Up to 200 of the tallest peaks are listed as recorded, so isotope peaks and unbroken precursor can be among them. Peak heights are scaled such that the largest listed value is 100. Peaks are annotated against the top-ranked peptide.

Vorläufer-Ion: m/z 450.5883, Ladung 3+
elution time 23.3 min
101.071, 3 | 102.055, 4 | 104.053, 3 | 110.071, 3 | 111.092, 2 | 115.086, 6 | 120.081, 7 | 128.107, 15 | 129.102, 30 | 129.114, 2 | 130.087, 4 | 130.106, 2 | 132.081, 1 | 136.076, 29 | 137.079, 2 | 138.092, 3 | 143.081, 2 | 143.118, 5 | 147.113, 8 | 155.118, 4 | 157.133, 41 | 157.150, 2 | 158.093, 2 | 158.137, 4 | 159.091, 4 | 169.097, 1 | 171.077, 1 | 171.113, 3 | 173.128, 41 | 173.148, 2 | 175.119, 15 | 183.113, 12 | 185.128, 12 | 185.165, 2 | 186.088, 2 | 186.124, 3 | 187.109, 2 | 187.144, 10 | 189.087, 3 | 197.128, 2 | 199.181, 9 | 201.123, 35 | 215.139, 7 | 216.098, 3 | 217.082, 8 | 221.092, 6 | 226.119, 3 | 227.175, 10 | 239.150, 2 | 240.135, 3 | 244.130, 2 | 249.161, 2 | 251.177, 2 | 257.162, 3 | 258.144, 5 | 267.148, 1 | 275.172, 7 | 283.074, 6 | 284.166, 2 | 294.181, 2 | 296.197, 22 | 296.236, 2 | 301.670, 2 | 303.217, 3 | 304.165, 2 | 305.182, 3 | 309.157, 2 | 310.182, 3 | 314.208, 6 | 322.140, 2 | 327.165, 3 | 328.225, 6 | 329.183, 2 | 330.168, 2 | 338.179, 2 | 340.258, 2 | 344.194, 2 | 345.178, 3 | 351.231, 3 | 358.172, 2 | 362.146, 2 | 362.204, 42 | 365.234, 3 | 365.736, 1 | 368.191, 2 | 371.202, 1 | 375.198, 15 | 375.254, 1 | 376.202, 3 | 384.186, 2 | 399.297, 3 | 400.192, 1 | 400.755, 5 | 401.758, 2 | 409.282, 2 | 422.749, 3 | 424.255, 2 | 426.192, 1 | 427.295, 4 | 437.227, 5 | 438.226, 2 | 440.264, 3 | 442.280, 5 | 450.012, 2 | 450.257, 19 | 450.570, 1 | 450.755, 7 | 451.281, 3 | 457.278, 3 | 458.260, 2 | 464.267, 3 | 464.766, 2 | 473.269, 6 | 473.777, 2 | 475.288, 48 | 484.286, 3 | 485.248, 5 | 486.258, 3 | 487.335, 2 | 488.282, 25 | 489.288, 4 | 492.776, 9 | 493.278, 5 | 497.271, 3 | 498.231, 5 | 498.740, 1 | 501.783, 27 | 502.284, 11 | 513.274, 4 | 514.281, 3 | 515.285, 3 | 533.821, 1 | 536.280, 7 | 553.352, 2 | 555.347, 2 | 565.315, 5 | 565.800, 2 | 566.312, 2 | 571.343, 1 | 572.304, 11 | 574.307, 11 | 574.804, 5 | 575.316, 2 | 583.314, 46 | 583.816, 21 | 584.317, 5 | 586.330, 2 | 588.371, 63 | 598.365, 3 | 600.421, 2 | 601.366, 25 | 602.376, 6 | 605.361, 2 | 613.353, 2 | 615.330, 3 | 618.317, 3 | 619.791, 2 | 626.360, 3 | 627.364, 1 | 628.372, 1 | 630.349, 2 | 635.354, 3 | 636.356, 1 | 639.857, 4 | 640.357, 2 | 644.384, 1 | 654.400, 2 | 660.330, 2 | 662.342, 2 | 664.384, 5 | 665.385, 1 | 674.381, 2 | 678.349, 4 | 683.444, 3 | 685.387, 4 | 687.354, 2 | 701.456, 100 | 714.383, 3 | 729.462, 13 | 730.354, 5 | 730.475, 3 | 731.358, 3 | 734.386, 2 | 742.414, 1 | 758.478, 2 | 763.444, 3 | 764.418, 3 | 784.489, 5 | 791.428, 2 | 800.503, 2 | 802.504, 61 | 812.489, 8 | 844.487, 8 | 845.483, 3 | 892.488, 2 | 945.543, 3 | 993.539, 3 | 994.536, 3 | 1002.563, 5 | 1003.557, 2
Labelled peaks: y1 +R at 175.119; y2 +E at 304.165; y3 +A at 375.198; y4 +I at 488.282; y5 +L at 601.366; y6 +K at 729.462; y6(2+) at 365.234; y7 +D at 844.487; y7(2+) at 422.749; y8 +T at 945.543; y8(2+) at 473.269; y9 +G at 1002.563; y9(2+) at 501.783; y10(2+) +Y at 583.314; y11(2+) +L at 639.857; b2 +AL at 185.128; y1-17 at 158.093; y3-17 at 358.172; y8-18(2+) at 464.267; y9-18(2+) at 492.776; y10-18(2+) at 574.307; a2 at 157.133; YGT internal at 322.140; TDK-18 internal at 327.165; TDK internal at 345.178; TDKL internal at 458.260; E immonium at 102.055; R immonium at 129.114; Y immonium at 136.076; Y immonium isotope at 137.079; a2 isotope at 158.137; y6(2+) isotope at 365.736; y3 isotope at 376.202; y8-18(2+) isotope at 464.766; y4 isotope at 489.288; y9-18(2+) isotope at 493.278; y9(2+) isotope at 502.284; y10-18(2+) isotope at 574.804; y10(2+) isotope at 583.816; y10(2+) 2nd isotope at 584.317; y11(2+) isotope at 640.357; y7 isotope at 845.483
Call: ALYGTDKLIAER
Estimated confidence: 99%
Mods: none | Formula: C60H100N16O19 | Calculated monoisotopic mass: 1348.7351 Da | Share of listed intensity explained: 29% | Bonds covered: 11 of 11 | Source protein: Formate acetyltransferase (Amuc_1543, B2ULH7) | Taxon: Akkermansia muciniphila | Measured neutral mass: 1348.743 Da | Peptide ends: one end was not made by the enzyme | Stretches of unproven order: none

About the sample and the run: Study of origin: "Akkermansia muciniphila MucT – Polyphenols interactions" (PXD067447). Organism(s): Akkermansia muciniphila ATCC BAA-835. Recorded for this sample: strain: MucT (ATCC BAA-835); material: cells; medium: basal medium; treatment: vehicle control; time: 12 h. Proteins were proteolysed with trypsin. Instrument: Orbitrap Exploris 480, HCD.